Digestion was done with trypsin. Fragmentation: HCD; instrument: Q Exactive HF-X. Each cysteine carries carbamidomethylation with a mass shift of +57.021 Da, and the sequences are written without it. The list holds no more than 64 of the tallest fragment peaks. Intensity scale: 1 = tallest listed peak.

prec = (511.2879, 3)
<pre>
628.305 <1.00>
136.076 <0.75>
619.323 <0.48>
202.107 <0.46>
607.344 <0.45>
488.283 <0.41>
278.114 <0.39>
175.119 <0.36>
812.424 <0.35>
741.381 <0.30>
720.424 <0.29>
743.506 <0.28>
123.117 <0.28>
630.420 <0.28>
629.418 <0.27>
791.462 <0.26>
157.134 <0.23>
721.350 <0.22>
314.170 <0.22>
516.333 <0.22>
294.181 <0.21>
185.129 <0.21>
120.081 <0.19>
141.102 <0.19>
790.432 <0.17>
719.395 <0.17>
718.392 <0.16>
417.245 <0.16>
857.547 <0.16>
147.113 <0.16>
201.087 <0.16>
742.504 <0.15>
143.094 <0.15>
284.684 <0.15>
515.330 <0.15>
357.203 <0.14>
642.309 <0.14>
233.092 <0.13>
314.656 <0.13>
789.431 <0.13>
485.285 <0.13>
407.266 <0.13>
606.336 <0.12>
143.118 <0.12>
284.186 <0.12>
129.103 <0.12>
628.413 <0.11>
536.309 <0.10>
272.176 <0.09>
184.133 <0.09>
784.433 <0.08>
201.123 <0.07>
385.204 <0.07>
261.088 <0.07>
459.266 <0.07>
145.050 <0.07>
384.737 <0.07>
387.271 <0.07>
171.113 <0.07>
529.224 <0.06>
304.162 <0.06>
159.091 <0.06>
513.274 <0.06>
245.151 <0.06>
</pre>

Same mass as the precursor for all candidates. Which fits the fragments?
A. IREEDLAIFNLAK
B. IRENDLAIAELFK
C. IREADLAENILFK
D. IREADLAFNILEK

IRENDLAIAELFK, labeled B. Matched b and y fragment ions: 1 for A, 12 for B, 3 for C and 1 for D.

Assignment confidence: near certain
Peak assignments: 120.081 immonium F, 129.103 y1-18, 147.113 y1, 294.181 y2, 314.656 b5^2, 407.266 y3, 485.285 a4, 513.274 b4, 536.309 y4, 607.344 y5, 628.305 b5, 720.424 y6, 741.381 b6, 784.433 a7, 791.462 y7, 812.424 b7
Apparently also in the isolation window: IAEEAGAVAVMALER [z=3] - 175.119 y1, 185.129 b2, 304.162 y2, 314.170 b3, 417.245 y3, 488.283 y4, 619.323 y5, 642.309 b7, 718.392 y6, 789.431 y7